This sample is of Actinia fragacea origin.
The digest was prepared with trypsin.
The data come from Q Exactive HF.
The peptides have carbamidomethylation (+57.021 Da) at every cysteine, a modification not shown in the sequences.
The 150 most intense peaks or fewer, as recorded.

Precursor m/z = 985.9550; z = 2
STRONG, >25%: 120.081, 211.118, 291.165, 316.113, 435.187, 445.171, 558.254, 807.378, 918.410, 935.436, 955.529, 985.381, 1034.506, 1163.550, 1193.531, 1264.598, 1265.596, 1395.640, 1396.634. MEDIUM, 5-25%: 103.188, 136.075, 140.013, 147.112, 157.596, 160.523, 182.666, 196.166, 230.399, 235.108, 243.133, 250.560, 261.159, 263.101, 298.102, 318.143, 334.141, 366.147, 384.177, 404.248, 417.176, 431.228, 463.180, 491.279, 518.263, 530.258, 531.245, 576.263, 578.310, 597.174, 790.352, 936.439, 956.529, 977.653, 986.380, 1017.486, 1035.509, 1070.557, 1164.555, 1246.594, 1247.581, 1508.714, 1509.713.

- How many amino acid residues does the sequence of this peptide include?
  The peptide is 18 residues long.

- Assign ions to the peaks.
  147.112 -> y1 +K, 291.165 -> y3 +GS, 404.248 -> y4 +L, 491.279 -> y5 +S, 578.310 -> y6 +S, 807.378 -> y8 +ND, 935.436 -> y9 +Q, 1034.506 -> y10 +V, 1163.550 -> y11 +E, 1264.598 -> y12 +T, 1395.640 -> y13 +M, 1508.714 -> y14 +L, 316.113 -> b3 +EAD, 463.180 -> b4 +F, 576.263 -> b5 +L, 918.410 -> y9-NH3, 1017.486 -> y10-NH3, 1246.594 -> y12-H2O, 1247.581 -> y12-NH3, 298.102 -> b3-H2O, 445.171 -> b4-H2O, 558.254 -> b5-H2O, 435.187 -> a4, 235.108 -> internal DF-CO, 261.159 -> internal FL, 263.101 -> internal DF, 334.141 -> internal ADF, 120.081 -> F immonium, 936.439 -> y9 isotope, 1035.509 -> y10 isotope, 1164.555 -> y11 isotope, 1265.596 -> y12 isotope, 1396.634 -> y13 isotope, 1509.713 -> y14 isotope

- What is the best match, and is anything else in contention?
  - EADFLMTEVQNDSSLGSK (99%)

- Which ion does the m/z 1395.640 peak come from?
  m/z 1395.640 is due to y13, that is, the last 13 residues (MTEVQNDSSLGSK), charge 1+.

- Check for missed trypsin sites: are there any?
  None.

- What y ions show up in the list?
  y1, y3, y4, y5, y6, y8, y9, y10, y11, y12, y13 and y14.

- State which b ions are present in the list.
  b3, b4 and b5.